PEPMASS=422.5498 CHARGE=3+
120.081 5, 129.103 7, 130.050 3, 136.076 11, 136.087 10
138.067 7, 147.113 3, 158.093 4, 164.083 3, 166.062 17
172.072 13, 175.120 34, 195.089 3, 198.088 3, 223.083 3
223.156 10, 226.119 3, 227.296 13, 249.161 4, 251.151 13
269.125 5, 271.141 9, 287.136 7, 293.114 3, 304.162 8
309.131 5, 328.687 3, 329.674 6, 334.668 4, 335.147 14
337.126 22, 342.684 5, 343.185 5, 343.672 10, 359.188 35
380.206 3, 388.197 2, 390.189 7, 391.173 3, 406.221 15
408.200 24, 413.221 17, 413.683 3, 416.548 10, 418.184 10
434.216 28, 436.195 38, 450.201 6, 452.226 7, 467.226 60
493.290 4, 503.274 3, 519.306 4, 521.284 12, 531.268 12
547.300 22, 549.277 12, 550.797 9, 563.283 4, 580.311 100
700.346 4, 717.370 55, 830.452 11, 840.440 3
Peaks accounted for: 175.120: y(1) +R; 304.162: y(2) +E; 467.226: y(3) +Y; 580.311: y(4) +L; 717.370: y(5) +H; 359.188: y(5)²⁺; 830.452: y(6) +L; 550.797: y(9)²⁺ +GNV; 166.062: b(1) +[Formyl]-H; 223.083: b(2) +G; 337.126: b(3) +N; 436.195: b(4) +V; 549.277: b(5) +L; 343.672: b(6)²⁺ +H; 158.093: y(1)-NH3; 287.136: y(2)-NH3; 450.201: y(3)-NH3; 563.283: y(4)-NH3; 700.346: y(5)-NH3; 418.184: b(4)-H2O; 531.268: b(5)-H2O; 334.668: b(6)-H2O²⁺; 138.067: a(1); 195.089: a(2); 309.131: a(3); 408.200: a(4); 521.284: a(5); 416.548: prec-H2O³⁺; 172.072: int(GN); 223.156: int(LH-CO); 251.151: int(LH); 271.141: int(GNV); 293.114: int(YE); 136.076: Y immonium
Rank 1: [Formyl]-HGNVLHLYER, 90%
Modifications: formylation on the N-terminus
Calculated mass: 1264.6313 Da
Error: -2.9 ppm
Matched intensity: 73%
Backbone bonds with an ion: 9 of 9
Neutral mass: 1264.628 Da
Residues whose order the peaks leave open: none

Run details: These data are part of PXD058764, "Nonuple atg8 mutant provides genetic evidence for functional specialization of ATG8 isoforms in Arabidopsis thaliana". Sample source (organism): Arabidopsis thaliana. Sample conditions: strain: Col-0; material: seedlings, 7-day-old; extract: streptavidin pull-down of biotinylated proteins, on-bead trypsin digest. Digestion was done with trypsin. Instrument and fragmentation method: Orbitrap Exploris 480, HCD.